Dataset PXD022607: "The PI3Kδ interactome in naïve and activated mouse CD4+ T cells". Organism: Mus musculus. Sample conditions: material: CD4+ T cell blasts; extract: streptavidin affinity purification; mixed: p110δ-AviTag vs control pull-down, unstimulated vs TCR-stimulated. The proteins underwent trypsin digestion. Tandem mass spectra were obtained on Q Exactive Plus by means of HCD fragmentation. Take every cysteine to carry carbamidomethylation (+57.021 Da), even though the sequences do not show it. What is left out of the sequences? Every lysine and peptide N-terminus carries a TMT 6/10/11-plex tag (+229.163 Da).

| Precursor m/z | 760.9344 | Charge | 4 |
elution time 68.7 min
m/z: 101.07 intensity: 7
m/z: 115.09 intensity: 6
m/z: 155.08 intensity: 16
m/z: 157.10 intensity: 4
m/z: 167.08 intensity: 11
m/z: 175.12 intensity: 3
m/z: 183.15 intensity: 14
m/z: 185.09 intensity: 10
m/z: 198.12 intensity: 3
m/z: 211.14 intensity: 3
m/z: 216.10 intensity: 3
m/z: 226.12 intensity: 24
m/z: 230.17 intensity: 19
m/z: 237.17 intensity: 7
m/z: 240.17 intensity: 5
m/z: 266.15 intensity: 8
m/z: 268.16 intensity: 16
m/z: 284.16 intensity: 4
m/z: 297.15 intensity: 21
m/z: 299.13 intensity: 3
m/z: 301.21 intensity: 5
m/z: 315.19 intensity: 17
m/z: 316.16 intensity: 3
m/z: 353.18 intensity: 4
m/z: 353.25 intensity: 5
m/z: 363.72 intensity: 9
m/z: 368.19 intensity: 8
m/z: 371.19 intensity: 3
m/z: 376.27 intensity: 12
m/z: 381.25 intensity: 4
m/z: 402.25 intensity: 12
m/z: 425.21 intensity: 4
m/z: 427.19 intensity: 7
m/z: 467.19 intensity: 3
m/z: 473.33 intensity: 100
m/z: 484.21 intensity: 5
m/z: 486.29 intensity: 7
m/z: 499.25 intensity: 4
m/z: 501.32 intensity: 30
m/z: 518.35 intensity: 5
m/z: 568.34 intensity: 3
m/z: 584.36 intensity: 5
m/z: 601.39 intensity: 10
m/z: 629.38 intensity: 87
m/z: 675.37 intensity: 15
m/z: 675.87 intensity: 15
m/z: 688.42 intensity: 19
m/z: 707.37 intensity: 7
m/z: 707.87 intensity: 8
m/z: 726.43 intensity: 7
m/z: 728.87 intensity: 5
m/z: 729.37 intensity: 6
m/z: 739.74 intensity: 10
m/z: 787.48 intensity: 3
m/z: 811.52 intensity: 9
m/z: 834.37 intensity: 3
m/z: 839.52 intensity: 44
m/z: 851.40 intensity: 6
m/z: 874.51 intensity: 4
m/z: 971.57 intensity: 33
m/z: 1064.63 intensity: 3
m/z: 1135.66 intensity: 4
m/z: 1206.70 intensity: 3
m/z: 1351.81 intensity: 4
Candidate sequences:
1. ATVQPLPQAAGPSNQPGLLPSVSQPK [very high]
Formula: C130[13C]8H228N34[15N]2O40 | Theoretical neutral mass: 3039.7123 Da | Backbone bonds with an ion: 17 of 25 | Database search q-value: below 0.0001 | Taxon: Mus musculus
Peak identities: 473.33 is y2; 629.38 is b4; 839.52 is b6; 971.57 is y7; 501.32 is b3; 226.12 is int. QP; 297.15 is int. PQA; 688.42 is y4; 230.17 is intact tag; 268.16 is int. PGL; 155.08 is int. GP; 183.15 is int. PL-CO; 376.27 is y1; 402.25 is b2; 167.08 is int. PS-H2O; 185.09 is int. PS; 601.39 is y3; 811.52 is a6; 266.15 is int. PSV-H2O; 368.19 is int. PQAA; 427.19 is int. PSNQ; 237.17 is y2++; 101.07 is Imm-Q; 486.29 is y7++; 726.43 is b5; 584.36 is y3-NH3; 301.21 is b1; 499.25 is int. PSVSQ; 284.16 is int. PSV; 381.25 is int. PGLL; 1351.81 is y11; 157.10 is int. PS-CO; 425.21 is int. PQAAG; 874.51 is y6; 1135.66 is b9; 1206.70 is b10; 216.10 is int. SQ; 299.13 is int. PSN; 371.19 is int. PSVS; 211.14 is int. PL; 787.48 is y5; 198.12 is int. QP-CO; 1064.63 is b8